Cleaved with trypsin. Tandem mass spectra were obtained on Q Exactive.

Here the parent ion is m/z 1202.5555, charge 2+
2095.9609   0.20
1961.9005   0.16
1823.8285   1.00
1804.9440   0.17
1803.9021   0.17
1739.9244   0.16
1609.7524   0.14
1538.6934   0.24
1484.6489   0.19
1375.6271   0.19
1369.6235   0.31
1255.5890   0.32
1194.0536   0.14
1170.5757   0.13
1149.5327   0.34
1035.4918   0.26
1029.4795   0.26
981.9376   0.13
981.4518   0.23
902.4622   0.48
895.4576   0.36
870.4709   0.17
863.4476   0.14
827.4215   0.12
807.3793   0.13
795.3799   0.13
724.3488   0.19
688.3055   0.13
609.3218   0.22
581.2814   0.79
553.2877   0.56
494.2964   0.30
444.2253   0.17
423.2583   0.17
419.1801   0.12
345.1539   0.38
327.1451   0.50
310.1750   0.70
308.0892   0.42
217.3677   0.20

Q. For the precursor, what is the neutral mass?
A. 2403.096 Da, which is the difference m/z − 1.00728 multiplied by 2.

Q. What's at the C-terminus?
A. K, that is, lysine.

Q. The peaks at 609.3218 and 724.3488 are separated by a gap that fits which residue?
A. Between the peaks lies a gap of 115.0270, matching aspartate (D), for which the residue mass is 115.0269.

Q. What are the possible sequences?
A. GTWVHPEIDNPEYAADDAIYK
Posterior probability: 99%
Alternatives: -

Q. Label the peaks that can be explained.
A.
310.1750,y2
327.1451,b3-H2O
345.1539,b3
423.2583,y3
444.2253,b4
494.2964,y4
553.2877,a5
581.2814,b5
609.3218,y5
688.3055,b12²⁺
724.3488,y6
795.3799,y7
807.3793,b7
902.4622,b8-H2O
1029.4795,y9
1035.4918,b9
1149.5327,b10
1194.0536,precursor-NH3²⁺
1255.5890,y11
1369.6235,y12
1375.6271,b12
1484.6489,y13
1538.6934,b13
1823.8285,y16

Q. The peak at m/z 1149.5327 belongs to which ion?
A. The m/z 1149.5327 peak is b10, meaning the first 10 residues (GTWVHPEIDN), charge 1+.

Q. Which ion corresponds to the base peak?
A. Peak m/z 1823.8285 -> y16: the last 16 residues (PEIDNPEYAADDAIYK), charge 1+.

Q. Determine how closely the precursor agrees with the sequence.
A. -2.3 ppm, based on a calculated m/z of 1202.5582.

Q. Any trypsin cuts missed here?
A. Missed cleavages: none.